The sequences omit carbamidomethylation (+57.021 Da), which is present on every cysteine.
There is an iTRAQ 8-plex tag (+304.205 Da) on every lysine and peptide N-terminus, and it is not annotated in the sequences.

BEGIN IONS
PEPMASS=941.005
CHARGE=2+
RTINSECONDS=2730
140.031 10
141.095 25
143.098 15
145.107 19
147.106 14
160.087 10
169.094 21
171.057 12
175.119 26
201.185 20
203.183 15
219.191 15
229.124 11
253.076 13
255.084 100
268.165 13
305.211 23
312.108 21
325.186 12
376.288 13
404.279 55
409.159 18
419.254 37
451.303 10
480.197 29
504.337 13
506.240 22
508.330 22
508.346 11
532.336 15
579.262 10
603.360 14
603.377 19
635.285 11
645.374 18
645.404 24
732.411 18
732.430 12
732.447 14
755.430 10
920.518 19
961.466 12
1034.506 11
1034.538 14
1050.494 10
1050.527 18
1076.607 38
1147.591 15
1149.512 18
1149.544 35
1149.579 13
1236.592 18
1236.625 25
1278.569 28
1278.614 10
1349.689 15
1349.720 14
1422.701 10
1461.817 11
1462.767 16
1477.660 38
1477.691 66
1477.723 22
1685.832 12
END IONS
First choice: NLIWDINAMLAM[Oxidation]R (tentative, 50%) / NLIWDINAM[Oxidation]LAMR (tentative, 40%)
Too few site-determining ions to place the modification firmly.
From protein: Mediator of RNA polymerase II transcription subunit 30 (Med30, Q9CQI9); Species: Mus musculus; Observed mass: 1879.995 Da
Peaks accounted for (best match): 175.12 (y1), 305.21 (intact tag), 419.25 (b1), 504.34 (a2), 532.34 (b2), 1050.49 (y9), 1236.59 (y10), 1349.69 (y11), 1462.77 (y12)

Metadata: Organism of origin: Mus musculus. Experimental condition: material: cultured fibroblast cells; time: 24 h treatment; medium: DMEM with 10% fetal bovine serum; mixed in run: normal NIH-3T3 and Ras-transformed NIH-3T3 cells treated with vehicle (DMSO), geldanamycin, PU-H71 or pochoxime A. The proteins were cleaved with trypsin. Note that the instrument was TripleTOF 5600.